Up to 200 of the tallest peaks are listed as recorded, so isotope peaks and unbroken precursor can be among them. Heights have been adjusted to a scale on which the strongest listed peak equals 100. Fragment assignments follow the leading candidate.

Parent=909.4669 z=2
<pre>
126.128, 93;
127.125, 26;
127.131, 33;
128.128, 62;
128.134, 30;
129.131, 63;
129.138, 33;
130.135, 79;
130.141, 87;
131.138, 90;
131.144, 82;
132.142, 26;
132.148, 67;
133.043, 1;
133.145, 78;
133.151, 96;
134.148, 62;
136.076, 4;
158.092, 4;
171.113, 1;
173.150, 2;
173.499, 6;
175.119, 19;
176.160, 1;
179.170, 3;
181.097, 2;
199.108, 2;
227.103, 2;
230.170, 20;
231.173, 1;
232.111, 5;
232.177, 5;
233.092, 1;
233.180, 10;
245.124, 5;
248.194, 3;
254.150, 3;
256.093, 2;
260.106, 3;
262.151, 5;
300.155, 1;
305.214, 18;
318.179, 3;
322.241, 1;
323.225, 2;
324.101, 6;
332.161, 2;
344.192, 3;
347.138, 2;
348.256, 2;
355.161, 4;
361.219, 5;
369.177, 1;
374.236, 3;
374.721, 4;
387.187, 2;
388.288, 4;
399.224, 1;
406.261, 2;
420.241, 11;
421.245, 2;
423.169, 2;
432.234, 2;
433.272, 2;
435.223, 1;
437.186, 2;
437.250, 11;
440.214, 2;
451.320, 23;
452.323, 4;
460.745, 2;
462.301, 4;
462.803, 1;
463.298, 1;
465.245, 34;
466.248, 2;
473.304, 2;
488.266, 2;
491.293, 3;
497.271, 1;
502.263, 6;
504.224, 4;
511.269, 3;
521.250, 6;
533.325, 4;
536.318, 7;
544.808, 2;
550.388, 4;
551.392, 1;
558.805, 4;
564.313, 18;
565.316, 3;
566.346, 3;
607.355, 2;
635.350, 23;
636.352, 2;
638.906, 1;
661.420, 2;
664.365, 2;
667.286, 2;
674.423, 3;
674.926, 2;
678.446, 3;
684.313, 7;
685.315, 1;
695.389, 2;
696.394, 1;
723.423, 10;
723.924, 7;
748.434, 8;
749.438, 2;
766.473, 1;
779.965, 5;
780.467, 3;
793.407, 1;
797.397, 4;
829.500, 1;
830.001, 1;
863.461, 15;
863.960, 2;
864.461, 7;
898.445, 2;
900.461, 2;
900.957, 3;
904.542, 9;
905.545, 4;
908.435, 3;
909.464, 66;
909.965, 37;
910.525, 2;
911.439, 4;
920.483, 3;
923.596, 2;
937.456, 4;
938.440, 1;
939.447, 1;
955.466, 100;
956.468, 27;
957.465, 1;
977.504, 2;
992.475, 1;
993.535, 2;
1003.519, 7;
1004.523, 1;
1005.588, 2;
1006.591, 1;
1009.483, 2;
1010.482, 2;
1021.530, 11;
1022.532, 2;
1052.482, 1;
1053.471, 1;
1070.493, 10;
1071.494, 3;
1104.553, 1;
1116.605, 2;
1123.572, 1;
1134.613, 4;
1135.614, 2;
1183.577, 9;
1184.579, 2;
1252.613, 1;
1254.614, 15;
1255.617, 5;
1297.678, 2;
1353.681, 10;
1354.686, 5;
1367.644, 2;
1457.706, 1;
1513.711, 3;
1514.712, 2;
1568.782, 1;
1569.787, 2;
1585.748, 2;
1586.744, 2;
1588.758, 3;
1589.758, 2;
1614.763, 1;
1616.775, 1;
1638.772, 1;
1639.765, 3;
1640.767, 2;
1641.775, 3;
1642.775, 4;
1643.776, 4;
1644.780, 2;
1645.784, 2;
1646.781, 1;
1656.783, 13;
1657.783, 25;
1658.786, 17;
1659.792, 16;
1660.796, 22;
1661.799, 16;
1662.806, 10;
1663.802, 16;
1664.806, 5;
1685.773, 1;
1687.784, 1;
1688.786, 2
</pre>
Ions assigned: 175.119: y1 +R; 262.151: y2 +S; 361.219: y3 +V; 521.250: y4 +C[Carbamidomethyl]; 684.313: y5 +Y; 797.397: y6 +I; 898.445: y7 +T; 955.466: y8 +G; 1070.493: y9 +D; 1183.577: y10 +L; 1254.614: y11 +A; 1353.681: y12 +V; 465.245: b1 +[TMTpro]-C[Carbamidomethyl]; 564.313: b2 +V; 635.350: b3 +A; 748.434: b4 +L; 863.461: b5 +D; 920.483: b6 +G; 1021.530: b7 +T; 1134.613: b8 +I; 1297.678: b9 +Y; 1457.706: b10 +C[Carbamidomethyl]; 158.092: y1-NH3; 245.124: y2-NH3; 344.192: y3-NH3; 504.224: y4-NH3; 667.286: y5-NH3; 937.456: y8-H2O; 938.440: y8-NH3; 1052.482: y9-H2O; 1053.471: y9-NH3; 1003.519: b7-H2O; 1116.605: b8-H2O; 437.250: a1; 536.318: a2; 607.355: a3; 993.535: a7; 900.461: prec-H2O^2+; 909.464: prec^2+; 171.113: VA internal; 232.111: C[Carbamidomethyl]V-CO internal; 260.106: C[Carbamidomethyl]V internal; 300.155: ALD internal; 324.101: YC[Carbamidomethyl] internal; 347.138: C[Carbamidomethyl]VS internal; 387.187: LDGT internal; 399.224: VALD internal; 423.169: YC[Carbamidomethyl]V internal; 435.223: GTIY internal; 437.186: IYC[Carbamidomethyl] internal; 133.043: imm C(cam); 136.076: imm Y; 305.214: cleaved tag; 126.128: reporter; 127.125: reporter; 127.131: reporter; 128.128: reporter; 128.134: reporter; 129.131: reporter; 129.138: reporter; 130.135: reporter; 130.141: reporter; 131.138: reporter; 131.144: reporter; 132.142: reporter; 132.148: reporter; 133.145: reporter; 133.151: reporter; 134.148: reporter; 466.248: b1 M+1; 565.316: b2 M+1; 636.352: b3 M+1; 685.315: y5 M+1; 749.438: b4 M+1; 864.461: b5 M+1; 900.957: prec-H2O^2+ M+1; 909.965: prec^2+ M+1; 939.447: y8-NH3 M+1; 956.468: y8 M+1; 957.465: y8 M+2; 1004.523: b7-H2O M+1; 1022.532: b7 M+1; 1071.494: y9 M+1; 1135.614: b8 M+1; 1184.579: y10 M+1; 1255.617: y11 M+1; 1354.686: y12 M+1
Sequence: [TMTpro]-C[Carbamidomethyl]VALDGTIYC[Carbamidomethyl]VSR - 99%
PTMs: a TMTpro tag on the N-terminus, carbamidomethylation on C1 and carbamidomethylation on C10; Molecular formula: C71[13C]7H129N19[15N]2O24S2; Mass error: +3.1 ppm; Intensity explained: 78%; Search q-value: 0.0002; Protein match: Kelch repeat and BTB domain containing 11 (Kbtbd11, D4A5J1); Observed mass: 1816.919 Da

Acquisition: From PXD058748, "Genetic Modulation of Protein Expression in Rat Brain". Sample origin: Rattus norvegicus. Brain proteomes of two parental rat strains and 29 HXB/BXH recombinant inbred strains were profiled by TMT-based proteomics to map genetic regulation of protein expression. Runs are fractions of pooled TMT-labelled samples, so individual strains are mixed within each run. Protease used: trypsin. MS instrument: Orbitrap Fusion | fragmentation: HCD.